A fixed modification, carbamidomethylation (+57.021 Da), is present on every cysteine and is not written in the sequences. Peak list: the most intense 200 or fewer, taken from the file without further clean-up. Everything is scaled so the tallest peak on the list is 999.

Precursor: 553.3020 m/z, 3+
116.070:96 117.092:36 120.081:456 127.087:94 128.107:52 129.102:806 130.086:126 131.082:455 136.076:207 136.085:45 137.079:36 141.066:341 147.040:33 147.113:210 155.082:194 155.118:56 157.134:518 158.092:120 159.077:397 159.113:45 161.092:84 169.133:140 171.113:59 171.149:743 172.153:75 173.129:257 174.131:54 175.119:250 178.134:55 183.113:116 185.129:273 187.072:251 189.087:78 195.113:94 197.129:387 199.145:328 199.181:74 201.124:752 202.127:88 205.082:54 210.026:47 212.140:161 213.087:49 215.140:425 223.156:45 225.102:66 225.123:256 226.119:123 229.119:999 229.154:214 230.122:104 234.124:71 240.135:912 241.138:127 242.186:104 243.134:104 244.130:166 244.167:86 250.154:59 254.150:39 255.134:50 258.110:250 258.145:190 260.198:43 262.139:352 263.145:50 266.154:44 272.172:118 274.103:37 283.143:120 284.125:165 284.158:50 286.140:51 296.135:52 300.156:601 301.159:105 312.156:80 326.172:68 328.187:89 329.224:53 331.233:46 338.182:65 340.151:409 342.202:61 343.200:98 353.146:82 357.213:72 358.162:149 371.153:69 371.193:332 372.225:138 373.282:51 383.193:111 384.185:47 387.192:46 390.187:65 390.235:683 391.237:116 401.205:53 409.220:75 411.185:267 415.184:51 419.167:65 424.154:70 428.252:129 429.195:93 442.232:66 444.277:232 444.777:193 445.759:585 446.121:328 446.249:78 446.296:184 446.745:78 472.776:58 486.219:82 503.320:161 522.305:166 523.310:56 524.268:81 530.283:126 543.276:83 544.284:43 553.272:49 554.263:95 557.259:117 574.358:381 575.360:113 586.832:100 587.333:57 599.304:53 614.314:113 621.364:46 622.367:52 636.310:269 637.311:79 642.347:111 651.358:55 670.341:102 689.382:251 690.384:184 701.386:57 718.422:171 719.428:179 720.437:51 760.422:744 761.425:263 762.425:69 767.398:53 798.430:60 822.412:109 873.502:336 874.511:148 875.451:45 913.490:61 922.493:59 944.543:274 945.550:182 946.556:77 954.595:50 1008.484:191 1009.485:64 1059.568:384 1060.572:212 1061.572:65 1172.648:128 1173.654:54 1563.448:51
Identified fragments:
129.102  y1-H2O
130.086  y1-NH3
131.082  a2
141.066  b2-H2O
147.113  y1
159.077  b2
240.135  b3-H2O
241.138  b3-H2O 13C
244.130  y2-H2O
258.110  internal ADA
258.145  b3
262.139  y2
263.145  y2 13C
300.156  internal LDA
301.159  internal LDA 13C
328.187  internal VVE
340.151  internal ELD-H2O
342.202  internal VEL
357.213  b4
358.162  internal ELD
371.193  internal DALA
372.225  y3-H2O
390.235  y3
391.237  y3 13C
428.252  y8-H2O^2
472.776  y9^2
503.320  y4
530.283  y10^2
574.358  y5
575.360  y5 13C
586.832  y11^2
587.333  y11^2 13C
642.347  y12-H2O^2
651.358  y12^2
689.382  y6
690.384  y6 13C
760.422  y7
761.425  y7 13C
762.425  y7 13C2
767.398  b8-H2O
873.502  y8
874.511  y8 13C
944.543  y9
945.550  y9 13C
946.556  y9 13C2
1059.568  y10
1060.572  y10 13C
1061.572  y10 13C2
1172.648  y11
1173.654  y11 13C
Call: GTVVELDALADAIKDK
Assignment confidence: 0.90
Modified residues: none
Monoisotopic mass: 1656.8934 Da
Mass error: -5.6 ppm
Share of listed intensity explained: 43%
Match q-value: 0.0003
Observed mass: 1656.884 Da
Residues the ladder does not order: G1-T2

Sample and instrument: The protease used was trypsin. Instrument: Q Exactive, HCD.